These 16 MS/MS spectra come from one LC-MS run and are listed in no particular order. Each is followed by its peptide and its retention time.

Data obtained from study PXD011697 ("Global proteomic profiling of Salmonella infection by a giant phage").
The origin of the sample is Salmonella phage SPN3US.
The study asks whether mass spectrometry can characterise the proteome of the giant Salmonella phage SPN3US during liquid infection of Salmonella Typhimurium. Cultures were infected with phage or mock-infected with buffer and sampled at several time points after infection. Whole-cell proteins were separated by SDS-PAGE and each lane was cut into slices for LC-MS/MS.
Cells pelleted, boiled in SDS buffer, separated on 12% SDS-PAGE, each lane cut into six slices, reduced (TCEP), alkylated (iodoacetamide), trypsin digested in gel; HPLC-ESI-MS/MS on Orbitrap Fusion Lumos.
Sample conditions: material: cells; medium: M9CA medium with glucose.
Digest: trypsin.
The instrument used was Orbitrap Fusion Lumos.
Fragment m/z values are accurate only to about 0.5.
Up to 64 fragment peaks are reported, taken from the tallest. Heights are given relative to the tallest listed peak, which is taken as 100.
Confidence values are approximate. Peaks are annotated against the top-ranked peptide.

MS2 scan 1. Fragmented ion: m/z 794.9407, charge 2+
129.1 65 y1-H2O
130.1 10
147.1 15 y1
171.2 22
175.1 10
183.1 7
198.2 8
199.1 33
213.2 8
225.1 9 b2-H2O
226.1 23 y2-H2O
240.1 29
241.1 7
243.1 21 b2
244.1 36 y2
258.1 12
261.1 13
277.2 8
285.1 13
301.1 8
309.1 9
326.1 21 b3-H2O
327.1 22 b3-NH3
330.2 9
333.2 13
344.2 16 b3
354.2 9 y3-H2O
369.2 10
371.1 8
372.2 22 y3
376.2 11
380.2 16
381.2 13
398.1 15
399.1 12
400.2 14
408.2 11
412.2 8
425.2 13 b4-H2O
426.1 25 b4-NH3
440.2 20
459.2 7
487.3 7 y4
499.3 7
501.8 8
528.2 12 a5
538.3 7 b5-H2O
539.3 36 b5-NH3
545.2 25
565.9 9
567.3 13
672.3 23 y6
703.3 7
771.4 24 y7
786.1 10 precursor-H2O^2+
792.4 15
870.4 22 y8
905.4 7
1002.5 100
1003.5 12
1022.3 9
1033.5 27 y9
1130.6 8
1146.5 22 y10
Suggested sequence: QNTVLYVVGQDKPK
ID confidence: confident
Runners-up: none found
Recorded at 44.1 min

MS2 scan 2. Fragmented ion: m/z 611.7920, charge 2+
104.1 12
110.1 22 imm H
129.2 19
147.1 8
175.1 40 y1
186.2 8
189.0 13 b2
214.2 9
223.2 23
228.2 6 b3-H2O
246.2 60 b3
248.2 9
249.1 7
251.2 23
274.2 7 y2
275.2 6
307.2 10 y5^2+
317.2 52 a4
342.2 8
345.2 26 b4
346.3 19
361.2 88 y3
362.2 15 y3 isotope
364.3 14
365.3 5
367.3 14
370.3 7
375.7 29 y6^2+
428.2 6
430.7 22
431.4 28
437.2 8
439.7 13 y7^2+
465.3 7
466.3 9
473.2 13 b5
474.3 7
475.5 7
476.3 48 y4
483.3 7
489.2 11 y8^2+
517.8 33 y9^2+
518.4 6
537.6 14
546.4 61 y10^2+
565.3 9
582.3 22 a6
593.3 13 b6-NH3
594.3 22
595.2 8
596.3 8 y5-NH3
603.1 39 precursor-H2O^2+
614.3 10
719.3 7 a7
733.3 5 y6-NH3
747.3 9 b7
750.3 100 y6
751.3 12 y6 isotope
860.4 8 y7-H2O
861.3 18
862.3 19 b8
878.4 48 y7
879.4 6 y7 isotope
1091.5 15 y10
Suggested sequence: MGGVQHHDSVR
ID confidence: confident
Runners-up: none found
Recorded at 26.7 min

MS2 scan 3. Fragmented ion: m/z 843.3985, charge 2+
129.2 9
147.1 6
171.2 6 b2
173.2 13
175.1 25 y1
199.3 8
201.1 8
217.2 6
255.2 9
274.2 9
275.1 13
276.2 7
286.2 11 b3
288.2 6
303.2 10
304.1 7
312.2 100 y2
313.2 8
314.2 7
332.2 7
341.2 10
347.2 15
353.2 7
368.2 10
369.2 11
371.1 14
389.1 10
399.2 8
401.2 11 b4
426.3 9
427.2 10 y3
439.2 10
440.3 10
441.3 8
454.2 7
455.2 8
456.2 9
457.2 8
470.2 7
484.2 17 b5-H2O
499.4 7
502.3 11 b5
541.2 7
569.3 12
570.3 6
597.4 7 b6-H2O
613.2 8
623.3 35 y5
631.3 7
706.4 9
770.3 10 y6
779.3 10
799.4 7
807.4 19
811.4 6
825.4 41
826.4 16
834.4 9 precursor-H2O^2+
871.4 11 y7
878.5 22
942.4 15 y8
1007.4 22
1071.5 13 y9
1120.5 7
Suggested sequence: IGDDTLEATM(ox)PVDHR
ID confidence: confident
Runners-up: none found
Recorded at 39.3 min

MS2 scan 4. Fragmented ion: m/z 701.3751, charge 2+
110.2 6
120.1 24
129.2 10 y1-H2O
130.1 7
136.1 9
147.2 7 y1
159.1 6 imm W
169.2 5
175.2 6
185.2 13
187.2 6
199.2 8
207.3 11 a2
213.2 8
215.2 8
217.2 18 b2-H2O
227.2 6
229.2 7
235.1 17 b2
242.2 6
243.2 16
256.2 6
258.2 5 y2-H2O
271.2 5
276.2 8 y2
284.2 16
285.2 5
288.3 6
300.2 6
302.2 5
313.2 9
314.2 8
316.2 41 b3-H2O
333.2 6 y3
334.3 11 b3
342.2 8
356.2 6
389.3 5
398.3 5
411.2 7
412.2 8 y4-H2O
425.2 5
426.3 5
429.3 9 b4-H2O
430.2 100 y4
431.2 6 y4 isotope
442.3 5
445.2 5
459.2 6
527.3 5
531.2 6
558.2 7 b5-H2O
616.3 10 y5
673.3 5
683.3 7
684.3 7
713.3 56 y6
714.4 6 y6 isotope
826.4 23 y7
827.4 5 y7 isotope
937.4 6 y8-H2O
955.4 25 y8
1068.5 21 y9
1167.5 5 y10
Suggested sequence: FSVIELPWPGEK
ID confidence: confident
Runners-up: none found
Recorded at 84.7 min

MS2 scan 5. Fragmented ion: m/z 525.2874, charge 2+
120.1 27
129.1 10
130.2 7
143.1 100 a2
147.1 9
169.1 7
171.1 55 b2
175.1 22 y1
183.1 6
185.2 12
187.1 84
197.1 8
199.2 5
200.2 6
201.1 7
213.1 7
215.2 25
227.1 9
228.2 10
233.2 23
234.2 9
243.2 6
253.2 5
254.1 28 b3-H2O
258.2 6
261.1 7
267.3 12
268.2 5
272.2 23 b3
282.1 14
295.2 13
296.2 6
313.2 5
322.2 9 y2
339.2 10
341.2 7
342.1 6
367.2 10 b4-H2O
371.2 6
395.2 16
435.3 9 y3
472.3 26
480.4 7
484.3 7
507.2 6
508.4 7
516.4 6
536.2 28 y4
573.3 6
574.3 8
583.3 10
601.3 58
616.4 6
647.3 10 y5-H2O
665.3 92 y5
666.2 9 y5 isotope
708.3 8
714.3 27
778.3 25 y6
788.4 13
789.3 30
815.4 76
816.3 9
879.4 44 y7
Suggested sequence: AVTIETLM(ox)R
ID confidence: confident
Runners-up: none found
Recorded at 42.2 min

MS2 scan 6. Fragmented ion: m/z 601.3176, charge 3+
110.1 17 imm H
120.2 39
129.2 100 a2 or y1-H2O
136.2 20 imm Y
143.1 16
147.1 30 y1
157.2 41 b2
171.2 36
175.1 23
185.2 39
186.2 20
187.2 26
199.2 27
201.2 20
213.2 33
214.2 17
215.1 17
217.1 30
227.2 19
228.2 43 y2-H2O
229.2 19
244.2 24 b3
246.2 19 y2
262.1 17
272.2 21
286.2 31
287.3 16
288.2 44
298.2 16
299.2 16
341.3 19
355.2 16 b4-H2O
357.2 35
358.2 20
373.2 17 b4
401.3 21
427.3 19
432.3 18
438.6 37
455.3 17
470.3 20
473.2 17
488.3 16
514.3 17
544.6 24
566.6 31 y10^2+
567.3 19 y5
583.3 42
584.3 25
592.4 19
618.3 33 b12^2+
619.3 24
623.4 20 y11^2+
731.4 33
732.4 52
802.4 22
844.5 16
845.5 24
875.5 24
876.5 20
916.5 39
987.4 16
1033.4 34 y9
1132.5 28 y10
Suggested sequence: GVSEALIVAEEHSAYVK
ID confidence: confident
Runners-up: none found
Recorded at 71.9 min

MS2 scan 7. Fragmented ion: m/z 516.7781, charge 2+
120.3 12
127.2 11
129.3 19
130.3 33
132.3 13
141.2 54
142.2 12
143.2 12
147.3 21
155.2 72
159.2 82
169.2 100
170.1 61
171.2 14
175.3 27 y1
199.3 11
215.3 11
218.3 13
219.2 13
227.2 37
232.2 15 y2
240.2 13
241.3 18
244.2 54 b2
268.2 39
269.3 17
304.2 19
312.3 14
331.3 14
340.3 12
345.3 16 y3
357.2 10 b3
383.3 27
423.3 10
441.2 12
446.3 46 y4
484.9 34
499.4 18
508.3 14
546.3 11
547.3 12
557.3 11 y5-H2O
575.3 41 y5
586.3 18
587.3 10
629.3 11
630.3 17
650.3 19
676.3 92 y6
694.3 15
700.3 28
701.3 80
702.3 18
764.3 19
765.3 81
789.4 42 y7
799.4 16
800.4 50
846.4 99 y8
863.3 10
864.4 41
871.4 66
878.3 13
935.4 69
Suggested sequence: WGLTETLGR
ID confidence: confident
Runners-up: none found
Recorded at 54.6 min

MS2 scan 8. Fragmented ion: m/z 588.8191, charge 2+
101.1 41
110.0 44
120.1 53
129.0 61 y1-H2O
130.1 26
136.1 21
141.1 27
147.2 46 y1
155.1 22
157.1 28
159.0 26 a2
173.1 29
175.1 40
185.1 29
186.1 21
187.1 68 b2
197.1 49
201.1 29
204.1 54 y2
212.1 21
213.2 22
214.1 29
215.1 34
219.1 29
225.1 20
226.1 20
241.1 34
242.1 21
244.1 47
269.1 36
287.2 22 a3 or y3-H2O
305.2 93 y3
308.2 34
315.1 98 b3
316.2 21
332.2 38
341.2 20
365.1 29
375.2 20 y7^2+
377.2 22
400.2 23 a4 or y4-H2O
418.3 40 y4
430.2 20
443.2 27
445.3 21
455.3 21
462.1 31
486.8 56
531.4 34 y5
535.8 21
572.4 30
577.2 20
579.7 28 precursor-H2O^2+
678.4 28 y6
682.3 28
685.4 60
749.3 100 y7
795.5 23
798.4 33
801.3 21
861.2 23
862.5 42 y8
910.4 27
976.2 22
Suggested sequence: ADQIAM(ox)LITGK
ID confidence: confident
Runners-up: none found
Recorded at 56.7 min

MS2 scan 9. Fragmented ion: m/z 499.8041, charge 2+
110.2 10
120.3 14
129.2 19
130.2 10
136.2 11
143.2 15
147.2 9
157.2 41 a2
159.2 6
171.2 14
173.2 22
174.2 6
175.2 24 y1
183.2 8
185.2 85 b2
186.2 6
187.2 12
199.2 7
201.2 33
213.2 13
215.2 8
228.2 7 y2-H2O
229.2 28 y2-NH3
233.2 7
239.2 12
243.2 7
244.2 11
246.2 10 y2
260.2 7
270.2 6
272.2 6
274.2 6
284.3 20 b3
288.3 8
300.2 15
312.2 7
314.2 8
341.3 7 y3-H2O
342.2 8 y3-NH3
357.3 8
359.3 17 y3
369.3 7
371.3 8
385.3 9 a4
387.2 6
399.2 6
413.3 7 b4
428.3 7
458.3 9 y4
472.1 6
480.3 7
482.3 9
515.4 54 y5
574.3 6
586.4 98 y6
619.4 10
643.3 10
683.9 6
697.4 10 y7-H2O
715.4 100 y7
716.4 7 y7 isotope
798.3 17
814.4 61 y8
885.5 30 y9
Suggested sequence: LAVEAGVLAR
ID confidence: confident
Runners-up: none found
Recorded at 59.8 min

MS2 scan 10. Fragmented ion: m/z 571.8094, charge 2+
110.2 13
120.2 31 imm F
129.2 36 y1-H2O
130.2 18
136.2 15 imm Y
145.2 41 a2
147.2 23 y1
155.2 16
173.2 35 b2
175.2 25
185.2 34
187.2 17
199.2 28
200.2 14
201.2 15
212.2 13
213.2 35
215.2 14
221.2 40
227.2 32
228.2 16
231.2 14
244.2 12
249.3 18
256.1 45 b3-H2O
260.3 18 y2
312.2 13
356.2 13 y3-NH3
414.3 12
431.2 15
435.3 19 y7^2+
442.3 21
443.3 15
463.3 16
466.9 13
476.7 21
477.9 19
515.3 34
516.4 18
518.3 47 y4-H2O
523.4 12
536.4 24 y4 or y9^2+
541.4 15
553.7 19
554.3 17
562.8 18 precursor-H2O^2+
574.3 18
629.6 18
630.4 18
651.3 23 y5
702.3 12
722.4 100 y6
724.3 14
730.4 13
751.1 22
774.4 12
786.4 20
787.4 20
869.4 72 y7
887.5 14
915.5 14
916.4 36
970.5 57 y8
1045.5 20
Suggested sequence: ATTFADYLLK
ID confidence: confident
Runners-up: none found
Recorded at 67.2 min

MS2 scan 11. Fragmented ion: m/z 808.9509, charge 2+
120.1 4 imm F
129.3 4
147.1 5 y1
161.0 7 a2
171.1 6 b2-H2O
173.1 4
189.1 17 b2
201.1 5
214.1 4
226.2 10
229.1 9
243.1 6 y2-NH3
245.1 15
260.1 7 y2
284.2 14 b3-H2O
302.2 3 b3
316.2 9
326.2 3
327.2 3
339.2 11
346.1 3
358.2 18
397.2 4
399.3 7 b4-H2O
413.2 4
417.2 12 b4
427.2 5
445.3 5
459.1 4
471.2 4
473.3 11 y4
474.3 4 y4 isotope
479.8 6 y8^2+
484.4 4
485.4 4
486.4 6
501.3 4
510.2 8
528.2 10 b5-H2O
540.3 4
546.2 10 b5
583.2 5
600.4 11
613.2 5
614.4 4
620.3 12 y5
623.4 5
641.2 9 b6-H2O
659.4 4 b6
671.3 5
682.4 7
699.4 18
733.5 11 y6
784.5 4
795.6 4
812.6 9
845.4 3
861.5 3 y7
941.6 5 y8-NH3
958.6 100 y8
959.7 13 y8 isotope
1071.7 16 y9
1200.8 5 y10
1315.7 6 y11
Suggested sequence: TSLDELPQLFNVLK
ID confidence: confident
Runners-up: none found
Recorded at 105.7 min

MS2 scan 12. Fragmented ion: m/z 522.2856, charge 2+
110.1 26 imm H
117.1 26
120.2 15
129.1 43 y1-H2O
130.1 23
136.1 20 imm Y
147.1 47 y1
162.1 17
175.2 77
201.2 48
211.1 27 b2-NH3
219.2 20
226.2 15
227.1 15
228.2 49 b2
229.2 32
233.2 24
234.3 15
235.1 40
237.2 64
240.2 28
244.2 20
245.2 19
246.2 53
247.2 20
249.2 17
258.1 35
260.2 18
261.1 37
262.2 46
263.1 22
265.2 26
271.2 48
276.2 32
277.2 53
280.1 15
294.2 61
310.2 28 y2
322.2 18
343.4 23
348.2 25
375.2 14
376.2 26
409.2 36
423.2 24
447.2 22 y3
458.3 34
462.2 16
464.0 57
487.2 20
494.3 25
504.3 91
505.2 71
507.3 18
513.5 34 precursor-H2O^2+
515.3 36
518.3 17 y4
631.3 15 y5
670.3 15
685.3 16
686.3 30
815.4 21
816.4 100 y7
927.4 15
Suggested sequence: VQGQLAHYK
ID confidence: confident
Runners-up: none found
Recorded at 33.4 min

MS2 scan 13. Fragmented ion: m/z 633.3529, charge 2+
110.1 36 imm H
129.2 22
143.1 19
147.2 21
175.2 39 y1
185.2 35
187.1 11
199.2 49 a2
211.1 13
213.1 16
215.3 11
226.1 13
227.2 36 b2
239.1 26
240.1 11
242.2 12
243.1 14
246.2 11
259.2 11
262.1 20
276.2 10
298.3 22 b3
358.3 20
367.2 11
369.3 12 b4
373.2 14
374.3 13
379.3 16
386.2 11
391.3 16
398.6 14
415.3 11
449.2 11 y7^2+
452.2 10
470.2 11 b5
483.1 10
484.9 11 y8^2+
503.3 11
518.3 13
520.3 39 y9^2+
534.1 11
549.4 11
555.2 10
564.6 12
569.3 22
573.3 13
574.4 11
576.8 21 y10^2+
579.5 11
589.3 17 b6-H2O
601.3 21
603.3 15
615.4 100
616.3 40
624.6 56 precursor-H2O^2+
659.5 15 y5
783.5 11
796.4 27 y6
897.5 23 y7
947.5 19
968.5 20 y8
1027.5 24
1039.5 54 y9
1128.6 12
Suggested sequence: IIAATHQNLER
ID confidence: confident
Runners-up: none found
Recorded at 42.2 min

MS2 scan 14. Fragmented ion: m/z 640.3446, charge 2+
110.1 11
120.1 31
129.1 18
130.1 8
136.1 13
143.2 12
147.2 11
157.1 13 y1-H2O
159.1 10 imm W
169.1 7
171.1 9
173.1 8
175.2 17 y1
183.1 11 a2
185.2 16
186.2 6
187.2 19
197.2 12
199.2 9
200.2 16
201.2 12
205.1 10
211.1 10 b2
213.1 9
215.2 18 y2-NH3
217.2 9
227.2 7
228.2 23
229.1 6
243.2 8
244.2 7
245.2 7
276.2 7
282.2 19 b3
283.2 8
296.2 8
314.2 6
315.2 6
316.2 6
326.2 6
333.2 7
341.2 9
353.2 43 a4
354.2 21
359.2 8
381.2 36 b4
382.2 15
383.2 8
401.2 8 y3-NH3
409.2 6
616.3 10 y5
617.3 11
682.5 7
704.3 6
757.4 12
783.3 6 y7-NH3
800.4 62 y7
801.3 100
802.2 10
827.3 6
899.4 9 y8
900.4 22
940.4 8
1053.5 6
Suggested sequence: (pyro)-QVAVVPSPTWGR
ID confidence: confident
Runners-up: none found
Recorded at 68.2 min

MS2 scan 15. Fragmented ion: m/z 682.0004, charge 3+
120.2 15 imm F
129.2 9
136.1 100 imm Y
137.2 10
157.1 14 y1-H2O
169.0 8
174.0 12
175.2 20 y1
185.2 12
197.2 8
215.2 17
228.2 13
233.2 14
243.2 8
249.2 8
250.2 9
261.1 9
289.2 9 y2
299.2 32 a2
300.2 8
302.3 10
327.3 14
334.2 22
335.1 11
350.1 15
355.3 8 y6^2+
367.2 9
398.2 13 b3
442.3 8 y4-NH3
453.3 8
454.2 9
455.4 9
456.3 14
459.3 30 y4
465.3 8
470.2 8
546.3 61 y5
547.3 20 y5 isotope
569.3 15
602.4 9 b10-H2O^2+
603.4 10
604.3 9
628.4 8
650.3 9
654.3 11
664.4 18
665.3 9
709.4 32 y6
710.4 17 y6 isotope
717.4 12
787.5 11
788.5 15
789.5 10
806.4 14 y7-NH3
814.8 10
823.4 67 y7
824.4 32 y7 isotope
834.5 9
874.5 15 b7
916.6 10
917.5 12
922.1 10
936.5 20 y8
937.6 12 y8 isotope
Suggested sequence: YYATFLDYAINYSGLNR
ID confidence: confident
Runners-up: none found
Recorded at 103.5 min

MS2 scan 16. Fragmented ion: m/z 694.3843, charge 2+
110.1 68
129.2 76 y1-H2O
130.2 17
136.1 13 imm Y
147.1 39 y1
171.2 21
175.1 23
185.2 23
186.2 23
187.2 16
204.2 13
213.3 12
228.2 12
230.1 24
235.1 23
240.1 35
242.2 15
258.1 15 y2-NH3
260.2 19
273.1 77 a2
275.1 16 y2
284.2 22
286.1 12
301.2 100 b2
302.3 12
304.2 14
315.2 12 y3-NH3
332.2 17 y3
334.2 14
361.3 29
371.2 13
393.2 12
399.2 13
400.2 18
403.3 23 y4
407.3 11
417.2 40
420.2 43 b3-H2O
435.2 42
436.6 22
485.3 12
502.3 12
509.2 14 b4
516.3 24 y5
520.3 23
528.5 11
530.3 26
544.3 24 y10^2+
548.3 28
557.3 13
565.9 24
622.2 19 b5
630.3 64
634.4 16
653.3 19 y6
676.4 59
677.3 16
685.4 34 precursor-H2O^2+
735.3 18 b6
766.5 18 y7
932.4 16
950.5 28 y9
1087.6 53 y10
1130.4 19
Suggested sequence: HYHAILHLAGQK
ID confidence: confident
Runners-up: none found
Recorded at 38.7 min